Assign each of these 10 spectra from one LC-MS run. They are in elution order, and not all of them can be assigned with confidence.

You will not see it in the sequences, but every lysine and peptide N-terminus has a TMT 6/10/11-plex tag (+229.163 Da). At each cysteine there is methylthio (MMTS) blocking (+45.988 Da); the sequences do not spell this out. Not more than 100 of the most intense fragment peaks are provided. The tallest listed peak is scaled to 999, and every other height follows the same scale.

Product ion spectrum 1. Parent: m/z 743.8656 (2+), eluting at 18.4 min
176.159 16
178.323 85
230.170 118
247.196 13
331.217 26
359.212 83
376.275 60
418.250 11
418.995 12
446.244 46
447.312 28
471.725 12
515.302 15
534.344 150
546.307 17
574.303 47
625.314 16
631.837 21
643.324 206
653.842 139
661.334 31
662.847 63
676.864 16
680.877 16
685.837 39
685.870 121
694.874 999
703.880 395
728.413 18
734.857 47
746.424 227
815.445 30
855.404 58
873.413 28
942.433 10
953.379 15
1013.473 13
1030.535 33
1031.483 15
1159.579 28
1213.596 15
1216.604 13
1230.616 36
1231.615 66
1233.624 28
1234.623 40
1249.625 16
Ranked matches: {"ESQS[Phospho]PDSAK": "99%"}
Mods: phosphorylation on S4; Monoisotopic mass: 1485.7118 Da
Fragment matches: 230.170 -> tag ion, 331.217 -> a1, 359.212 -> b1, 376.275 -> y1, 418.250 -> a2, 446.244 -> b2, 447.312 -> y2, 534.344 -> y3, 546.307 -> a3, 574.303 -> b3, 643.324 -> b4-98, 694.874 -> prec-98^2, 728.413 -> y5-18, 734.857 -> prec-18^2, 746.424 -> y5, 815.445 -> y6-98, 855.404 -> b6-98, 942.433 -> b7-98, 953.379 -> b6, 1013.473 -> b8-98, 1030.535 -> y8-98

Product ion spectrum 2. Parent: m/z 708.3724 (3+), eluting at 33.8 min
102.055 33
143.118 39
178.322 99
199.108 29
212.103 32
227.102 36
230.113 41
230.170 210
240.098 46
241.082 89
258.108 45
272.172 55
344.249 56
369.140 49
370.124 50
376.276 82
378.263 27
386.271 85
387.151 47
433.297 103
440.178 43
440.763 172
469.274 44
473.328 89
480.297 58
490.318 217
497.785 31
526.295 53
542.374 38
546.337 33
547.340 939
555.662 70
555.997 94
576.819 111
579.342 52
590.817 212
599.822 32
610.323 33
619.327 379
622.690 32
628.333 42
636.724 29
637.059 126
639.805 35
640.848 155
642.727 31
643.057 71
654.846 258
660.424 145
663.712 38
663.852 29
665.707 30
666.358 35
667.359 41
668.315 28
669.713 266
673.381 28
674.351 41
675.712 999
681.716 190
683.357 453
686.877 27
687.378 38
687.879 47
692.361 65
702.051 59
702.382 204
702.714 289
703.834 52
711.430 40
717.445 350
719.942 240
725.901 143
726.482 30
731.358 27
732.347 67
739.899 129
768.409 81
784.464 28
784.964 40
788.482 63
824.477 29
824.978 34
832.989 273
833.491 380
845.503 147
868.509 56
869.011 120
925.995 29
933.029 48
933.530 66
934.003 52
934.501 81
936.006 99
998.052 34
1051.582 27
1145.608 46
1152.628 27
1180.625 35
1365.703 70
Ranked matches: {"RPITGGS[Phospho]GGGEGAGLGGGK": "90%", "RPIT[Phospho]GGSGGGEGAGLGGGK": "10%"}
Mods: phosphorylation on S7; Monoisotopic mass: 2122.0938 Da; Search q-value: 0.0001
Fragment matches (first sequence): 102.055 -> immonium E, 230.170 -> tag ion, 240.098 -> EGA-18 internal, 258.108 -> EGA internal, 376.276 -> y1, 386.271 -> b1, 433.297 -> y2, 440.763 -> b7-98^2, 469.274 -> b8-98^2, 490.318 -> y3, 497.785 -> b9-98^2, 526.295 -> b10-98^2, 547.340 -> y4, 590.817 -> b11-98^2, 619.327 -> b12-98^2, 639.805 -> b11^2, 654.846 -> b13-98^2, 660.424 -> y5, 668.315 -> b12^2, 675.712 -> prec-98^3, 683.357 -> b14-98^2, 703.834 -> b13^2, 717.445 -> y6, 732.347 -> b14^2, 739.899 -> b15-98^2, 768.409 -> b16-98^2, 788.482 -> y7, 845.503 -> y8, 1051.582 -> b10-98, 1145.608 -> y12, 1180.625 -> b11-98, 1365.703 -> b14-98

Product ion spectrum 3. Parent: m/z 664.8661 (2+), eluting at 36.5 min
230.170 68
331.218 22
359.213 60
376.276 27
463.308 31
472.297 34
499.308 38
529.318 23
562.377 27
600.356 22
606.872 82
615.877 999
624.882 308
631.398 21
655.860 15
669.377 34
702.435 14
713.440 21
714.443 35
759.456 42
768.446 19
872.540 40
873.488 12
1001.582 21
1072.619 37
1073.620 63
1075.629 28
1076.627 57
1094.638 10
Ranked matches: {"ELGAS[Phospho]VSK": "99%"}
Mods: phosphorylation on S5; Monoisotopic mass: 1327.7154 Da; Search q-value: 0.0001
Fragment matches: 230.170 -> tag ion, 331.218 -> a1, 359.213 -> b1, 376.276 -> y1, 463.308 -> y2, 472.297 -> b2, 529.318 -> b3, 562.377 -> y3, 600.356 -> b4, 615.877 -> prec-98^2, 631.398 -> y4-98, 655.860 -> prec-18^2, 669.377 -> b5-98, 702.435 -> y5-98, 759.456 -> y6-98, 768.446 -> b6-98, 872.540 -> y7-98

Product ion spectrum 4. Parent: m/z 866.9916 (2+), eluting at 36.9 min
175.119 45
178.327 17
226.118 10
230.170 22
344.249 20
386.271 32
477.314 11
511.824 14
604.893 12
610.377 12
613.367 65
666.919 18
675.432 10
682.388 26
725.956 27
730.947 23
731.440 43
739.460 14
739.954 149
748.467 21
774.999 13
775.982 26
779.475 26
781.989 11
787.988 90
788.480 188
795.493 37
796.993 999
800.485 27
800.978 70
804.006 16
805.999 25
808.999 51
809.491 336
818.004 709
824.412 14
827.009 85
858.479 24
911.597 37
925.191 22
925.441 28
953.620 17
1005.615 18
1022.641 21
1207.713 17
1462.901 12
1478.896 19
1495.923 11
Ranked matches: {"RLLGQRS[Phospho]PVLER": "90%"}
Mods: phosphorylation on S7; Monoisotopic mass: 1731.9712 Da; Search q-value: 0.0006
Fragment matches: 175.119 -> y1, 230.170 -> tag ion, 386.271 -> b1, 477.314 -> b6^2, 511.824 -> b7-98^2, 613.367 -> y5, 682.388 -> y6-98, 730.947 -> b11-98^2, 818.004 -> prec-98^2, 858.479 -> prec-17^2, 953.620 -> b6, 1022.641 -> b7-98

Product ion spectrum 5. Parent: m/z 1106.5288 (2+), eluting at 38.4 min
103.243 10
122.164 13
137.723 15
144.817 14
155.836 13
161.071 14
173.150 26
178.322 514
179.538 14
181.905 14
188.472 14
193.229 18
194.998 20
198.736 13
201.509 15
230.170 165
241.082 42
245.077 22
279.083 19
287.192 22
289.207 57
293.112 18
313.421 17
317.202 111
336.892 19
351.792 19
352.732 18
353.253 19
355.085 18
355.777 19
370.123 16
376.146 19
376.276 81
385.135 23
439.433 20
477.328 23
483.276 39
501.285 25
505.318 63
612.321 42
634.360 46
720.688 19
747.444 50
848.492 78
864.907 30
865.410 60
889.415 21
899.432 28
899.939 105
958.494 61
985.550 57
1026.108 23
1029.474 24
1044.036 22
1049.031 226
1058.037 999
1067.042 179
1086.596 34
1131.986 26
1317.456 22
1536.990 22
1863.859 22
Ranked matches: {"SPSES[Phospho]AEETHTLEEK": "80%", "SPS[Phospho]ESAEETHTLEEK": "15%"}
Fragment matches (first sequence): 230.170 -> tag ion, 289.207 -> a1, 317.202 -> b1, 376.276 -> y1, 483.276 -> b3-18, 501.285 -> b3, 505.318 -> y2, 612.321 -> b4-18, 634.360 -> y3, 747.444 -> y4, 848.492 -> y5, 899.432 -> b7-98, 985.550 -> y6, 1086.596 -> y7

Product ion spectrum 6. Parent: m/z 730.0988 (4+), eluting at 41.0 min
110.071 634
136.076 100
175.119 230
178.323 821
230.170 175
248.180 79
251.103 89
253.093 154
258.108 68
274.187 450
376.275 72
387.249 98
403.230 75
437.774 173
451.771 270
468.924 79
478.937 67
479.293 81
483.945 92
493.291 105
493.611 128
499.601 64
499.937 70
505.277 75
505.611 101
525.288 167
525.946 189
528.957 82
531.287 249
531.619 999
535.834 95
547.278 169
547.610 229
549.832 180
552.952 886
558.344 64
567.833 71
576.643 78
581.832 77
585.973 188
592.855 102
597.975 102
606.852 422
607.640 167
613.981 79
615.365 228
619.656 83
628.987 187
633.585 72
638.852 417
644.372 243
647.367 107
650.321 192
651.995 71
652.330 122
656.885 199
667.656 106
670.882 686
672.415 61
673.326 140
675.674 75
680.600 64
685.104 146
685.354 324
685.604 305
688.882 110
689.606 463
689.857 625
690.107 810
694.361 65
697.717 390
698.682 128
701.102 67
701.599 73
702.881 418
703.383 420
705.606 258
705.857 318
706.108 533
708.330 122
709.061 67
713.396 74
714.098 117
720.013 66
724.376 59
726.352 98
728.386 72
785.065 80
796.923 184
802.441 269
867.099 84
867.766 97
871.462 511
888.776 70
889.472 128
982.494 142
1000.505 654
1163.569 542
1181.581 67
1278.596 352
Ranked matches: {"GKEEM[Oxidation]LNQHDYES[Phospho]ASLQEVR": "75%", "GKEEM[Oxidation]LNQHDYESAS[Phospho]LQEVR": "25%"}
Fragment matches (first sequence): 110.071 -> immonium H, 136.076 -> immonium Y, 175.119 -> y1, 230.170 -> tag ion, 274.187 -> y2, 387.249 -> b3^2, 403.230 -> y3, 451.771 -> b4^2, 525.288 -> b5^2, 531.287 -> y4, 552.952 -> b10^3, 581.832 -> b6^2, 638.852 -> b7^2, 644.372 -> y5, 650.321 -> b12^3, 694.361 -> b8-17^2, 702.881 -> b8^2, 703.383 -> b8^2+i, 705.606 -> prec-98^4, 705.857 -> prec-98^4+i, 706.108 -> prec-98^4+2i, 708.330 -> y12-98^2, 713.396 -> y6-18, 714.098 -> prec-64^4, 802.441 -> y7, 871.462 -> y8-98, 1000.505 -> y9-98, 1163.569 -> y10-98, 1278.596 -> y11-98

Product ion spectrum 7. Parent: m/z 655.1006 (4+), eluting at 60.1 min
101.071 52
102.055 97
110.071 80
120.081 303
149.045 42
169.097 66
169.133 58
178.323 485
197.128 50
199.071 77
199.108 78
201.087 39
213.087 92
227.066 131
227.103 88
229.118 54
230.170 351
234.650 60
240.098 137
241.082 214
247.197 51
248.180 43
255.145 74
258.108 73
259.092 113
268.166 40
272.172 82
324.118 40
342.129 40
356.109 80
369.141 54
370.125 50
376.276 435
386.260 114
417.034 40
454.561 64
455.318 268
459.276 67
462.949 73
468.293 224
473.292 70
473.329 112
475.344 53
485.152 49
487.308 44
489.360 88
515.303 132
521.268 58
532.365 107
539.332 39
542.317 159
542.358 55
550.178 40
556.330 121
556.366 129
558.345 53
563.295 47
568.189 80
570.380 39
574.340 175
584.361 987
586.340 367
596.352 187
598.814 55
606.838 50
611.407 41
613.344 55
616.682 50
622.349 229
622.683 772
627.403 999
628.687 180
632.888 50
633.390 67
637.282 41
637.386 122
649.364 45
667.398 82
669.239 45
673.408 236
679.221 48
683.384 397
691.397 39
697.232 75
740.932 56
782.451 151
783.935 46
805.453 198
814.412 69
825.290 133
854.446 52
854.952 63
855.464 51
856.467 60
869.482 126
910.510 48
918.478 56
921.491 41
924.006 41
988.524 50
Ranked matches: {"TAATVFSKS[Phospho]FEQVSGAPVPR": "85%", "TAATVFS[Phospho]KSFEQVSGAPVPR": "15%"}
Mods: phosphorylation on S9; Monoisotopic mass: 2616.3718 Da; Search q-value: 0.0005
Fragment matches (first sequence): 101.071 -> immonium Q, 102.055 -> immonium E, 120.081 -> immonium F, 230.170 -> tag ion, 234.650 -> y4^2, 255.145 -> y2-17, 268.166 -> APV internal, 272.172 -> y2, 468.293 -> y4, 473.292 -> b3, 539.332 -> y5, 556.330 -> b4-18, 574.340 -> b4, 596.352 -> y6, 632.888 -> b8^2, 633.390 -> b8^2+i, 667.398 -> b9-98^2, 673.408 -> b5, 683.384 -> y7, 740.932 -> b10-98^2, 782.451 -> y8, 805.453 -> b11-98^2, 854.446 -> b11^2, 854.952 -> b11^2+i, 869.482 -> b12-98^2, 910.510 -> y9, 918.478 -> b12^2, 924.006 -> y15-98^2

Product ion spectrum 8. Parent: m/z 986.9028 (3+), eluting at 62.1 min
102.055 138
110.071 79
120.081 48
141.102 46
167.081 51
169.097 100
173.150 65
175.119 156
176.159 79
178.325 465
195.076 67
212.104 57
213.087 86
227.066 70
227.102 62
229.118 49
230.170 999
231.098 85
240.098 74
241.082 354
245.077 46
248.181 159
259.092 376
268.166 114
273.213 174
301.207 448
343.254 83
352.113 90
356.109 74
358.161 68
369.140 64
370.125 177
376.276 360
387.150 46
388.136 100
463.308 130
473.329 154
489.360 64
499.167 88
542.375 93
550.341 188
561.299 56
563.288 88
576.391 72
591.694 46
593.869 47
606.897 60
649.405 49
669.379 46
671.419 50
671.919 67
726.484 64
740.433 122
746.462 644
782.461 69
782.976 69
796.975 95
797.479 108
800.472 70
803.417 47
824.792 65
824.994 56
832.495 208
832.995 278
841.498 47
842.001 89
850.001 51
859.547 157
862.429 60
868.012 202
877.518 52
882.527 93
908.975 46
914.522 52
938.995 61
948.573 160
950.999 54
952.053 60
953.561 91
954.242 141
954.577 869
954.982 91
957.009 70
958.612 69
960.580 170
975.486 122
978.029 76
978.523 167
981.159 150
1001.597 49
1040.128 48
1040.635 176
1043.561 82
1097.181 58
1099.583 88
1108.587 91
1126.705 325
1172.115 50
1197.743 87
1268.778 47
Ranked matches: {"APST[Phospho]TIPKENLAAPAVLPVSSK": "55%", "APS[Phospho]TTIPKENLAAPAVLPVSSK": "35%", "APSTT[Phospho]IPKENLAAPAVLPVSSK": "10%"}
Fragment matches (first sequence): 102.055 -> immonium E, 230.170 -> tag ion, 268.166 -> PAV internal, 273.213 -> a1, 301.207 -> b1, 376.276 -> y1, 463.308 -> y2, 550.341 -> y3, 649.405 -> y4, 669.379 -> b5-98, 740.433 -> b10-98^2, 746.462 -> y5, 782.461 -> b6-98, 796.975 -> b11-98^2, 797.479 -> b11-98^2+i, 832.495 -> b12-98^2, 832.995 -> b12-98^2+i, 859.547 -> y6, 862.429 -> b6-18, 868.012 -> b13-98^2, 882.527 -> PKENLA internal, 952.053 -> b15-98^2, 954.242 -> prec-98^3, 957.009 -> b14-17^2, 958.612 -> y7, 1001.597 -> b16-98^2, 1040.128 -> y16^2, 1126.705 -> y9, 1197.743 -> y10, 1268.778 -> y11

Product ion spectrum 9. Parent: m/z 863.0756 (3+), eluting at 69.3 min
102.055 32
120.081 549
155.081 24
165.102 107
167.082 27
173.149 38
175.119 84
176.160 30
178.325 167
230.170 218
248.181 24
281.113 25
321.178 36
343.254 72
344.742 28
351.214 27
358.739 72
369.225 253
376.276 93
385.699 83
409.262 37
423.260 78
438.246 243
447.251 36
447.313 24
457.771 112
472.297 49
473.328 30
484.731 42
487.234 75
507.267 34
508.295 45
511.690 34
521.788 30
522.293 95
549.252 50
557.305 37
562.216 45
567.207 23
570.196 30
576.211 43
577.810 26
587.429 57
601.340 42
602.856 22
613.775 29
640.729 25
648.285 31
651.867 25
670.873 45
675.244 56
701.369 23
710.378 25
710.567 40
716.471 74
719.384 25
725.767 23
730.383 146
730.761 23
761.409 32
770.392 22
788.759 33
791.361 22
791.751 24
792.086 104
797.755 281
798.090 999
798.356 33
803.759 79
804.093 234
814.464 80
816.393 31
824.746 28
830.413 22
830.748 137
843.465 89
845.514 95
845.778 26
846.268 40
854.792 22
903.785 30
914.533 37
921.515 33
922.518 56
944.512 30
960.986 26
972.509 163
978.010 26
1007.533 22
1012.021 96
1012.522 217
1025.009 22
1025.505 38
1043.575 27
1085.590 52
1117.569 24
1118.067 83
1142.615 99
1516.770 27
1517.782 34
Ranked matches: {"LEEELELGFSAS[Phospho]PPSRS[Phospho]PPR": "70%", "LEEELELGFS[Phospho]ASPPSRS[Phospho]PPR": "15%", "LEEELELGFSAS[Phospho]PPS[Phospho]RSPPR": "10%"}
Fragment matches (first sequence): 102.055 -> immonium E, 120.081 -> immonium F, 175.119 -> y1, 230.170 -> tag ion, 343.254 -> b1, 351.214 -> y3-18, 369.225 -> y3, 438.246 -> y4-98, 472.297 -> b2, 487.234 -> y8^2, 562.216 -> y9-17^2, 601.340 -> b3, 730.383 -> b4, 830.413 -> prec-98^3, 843.465 -> b5, 944.512 -> a6, 972.509 -> b6, 1085.590 -> b7, 1142.615 -> b8, 1516.770 -> b12-98, 1517.782 -> b12-98+i

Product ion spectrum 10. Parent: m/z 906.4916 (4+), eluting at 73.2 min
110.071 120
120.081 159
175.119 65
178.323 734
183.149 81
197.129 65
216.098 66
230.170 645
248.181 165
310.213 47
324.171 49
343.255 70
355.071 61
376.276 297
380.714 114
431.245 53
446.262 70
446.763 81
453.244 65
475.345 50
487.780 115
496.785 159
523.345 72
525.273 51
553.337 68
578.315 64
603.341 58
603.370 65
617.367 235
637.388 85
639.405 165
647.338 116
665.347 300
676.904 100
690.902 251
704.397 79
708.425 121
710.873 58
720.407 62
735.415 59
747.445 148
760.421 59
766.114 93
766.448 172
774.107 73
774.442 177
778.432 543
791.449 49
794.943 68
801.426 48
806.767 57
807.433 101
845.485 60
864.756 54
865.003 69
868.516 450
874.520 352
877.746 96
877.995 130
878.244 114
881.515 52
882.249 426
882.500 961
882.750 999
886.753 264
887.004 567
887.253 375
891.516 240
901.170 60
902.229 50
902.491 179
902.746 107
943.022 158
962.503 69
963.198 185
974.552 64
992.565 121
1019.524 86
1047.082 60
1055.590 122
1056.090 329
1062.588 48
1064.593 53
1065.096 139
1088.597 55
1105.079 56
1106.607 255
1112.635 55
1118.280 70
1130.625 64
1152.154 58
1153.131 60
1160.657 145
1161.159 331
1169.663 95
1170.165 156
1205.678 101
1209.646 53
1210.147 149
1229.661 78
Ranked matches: {"SNFSLLTNVPIPSNKRS[Phospho]PLGGPPSVCK": "75%", "SNFSLLTNVPIPS[Phospho]NKRSPLGGPPSVCK": "25%"}
Fragment matches (first sequence): 120.081 -> immonium F, 230.170 -> tag ion, 310.213 -> VPI internal, 376.276 -> y1, 431.245 -> b2, 453.244 -> y6^2, 525.273 -> y2, 578.315 -> b3, 647.338 -> b4-18, 665.347 -> b4, 760.421 -> b5-18, 778.432 -> b5, 806.767 -> y18^3, 891.516 -> b6, 902.229 -> prec-17^4, 962.503 -> y7, 974.552 -> b7-18, 992.565 -> b7, 1019.524 -> y8, 1055.590 -> y16-98^2, 1088.597 -> b8-18, 1106.607 -> b8, 1160.657 -> y18-98^2, 1161.159 -> y18-98^2+i, 1205.678 -> b9, 1209.646 -> y18^2, 1210.147 -> y18^2+i, 1229.661 -> y10

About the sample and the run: The sample originates from Mus musculus. Recorded for this sample: strain: C57BL/6J; material: quadriceps muscle; extract: TiO2 phosphopeptide enrichment (acetyl-lysine flow-through); sex: male; mixed groups: young, aged, aged + Corylin, pooled reference. Proteins were cut into peptides with trypsin. The instrument in this experiment was Orbitrap Fusion Lumos.